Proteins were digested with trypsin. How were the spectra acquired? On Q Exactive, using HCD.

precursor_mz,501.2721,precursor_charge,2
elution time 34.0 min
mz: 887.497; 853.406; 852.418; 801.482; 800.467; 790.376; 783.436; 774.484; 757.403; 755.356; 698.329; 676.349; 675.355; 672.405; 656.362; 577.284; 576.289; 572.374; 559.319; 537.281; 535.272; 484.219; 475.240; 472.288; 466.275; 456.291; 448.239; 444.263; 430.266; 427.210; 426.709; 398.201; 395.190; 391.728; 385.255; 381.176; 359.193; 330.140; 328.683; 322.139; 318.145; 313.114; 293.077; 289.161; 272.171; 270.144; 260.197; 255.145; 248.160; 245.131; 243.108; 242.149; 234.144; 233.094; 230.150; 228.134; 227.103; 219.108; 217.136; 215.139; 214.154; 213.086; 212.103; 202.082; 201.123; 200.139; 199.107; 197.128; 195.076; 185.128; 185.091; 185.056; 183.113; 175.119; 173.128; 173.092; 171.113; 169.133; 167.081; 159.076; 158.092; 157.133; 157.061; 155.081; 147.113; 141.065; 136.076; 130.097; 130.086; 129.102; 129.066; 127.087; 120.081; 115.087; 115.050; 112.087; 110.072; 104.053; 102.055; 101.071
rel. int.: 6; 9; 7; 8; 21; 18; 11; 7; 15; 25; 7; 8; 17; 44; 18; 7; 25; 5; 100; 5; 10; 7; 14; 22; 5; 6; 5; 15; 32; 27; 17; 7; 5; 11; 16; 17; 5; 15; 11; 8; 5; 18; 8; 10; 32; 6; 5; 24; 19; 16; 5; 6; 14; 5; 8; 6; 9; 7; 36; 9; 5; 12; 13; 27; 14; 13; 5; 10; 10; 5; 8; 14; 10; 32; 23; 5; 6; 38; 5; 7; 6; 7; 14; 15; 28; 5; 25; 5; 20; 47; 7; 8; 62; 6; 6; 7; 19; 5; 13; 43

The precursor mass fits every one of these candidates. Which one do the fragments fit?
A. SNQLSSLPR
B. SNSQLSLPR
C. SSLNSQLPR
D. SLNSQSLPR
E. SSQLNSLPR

Option A: SNQLSSLPR. Count the b and y ions that match: 9 for A, 6 for B, 3 for C, 5 for D and 4 for E.

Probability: 99%
What each peak is:
175.119 y1
272.171 y2
385.255 y3
472.288 y4
559.319 y5
672.405 y6
800.467 y7
202.082 b2
330.140 b3
158.092 y1-NH3
255.145 y2-NH3
228.134 y4-NH3++
783.436 y7-NH3
391.728 y7-H2O++
185.056 b2-NH3
313.114 b3-NH3
101.071 imm(Q)
112.087 imm(R-NH3)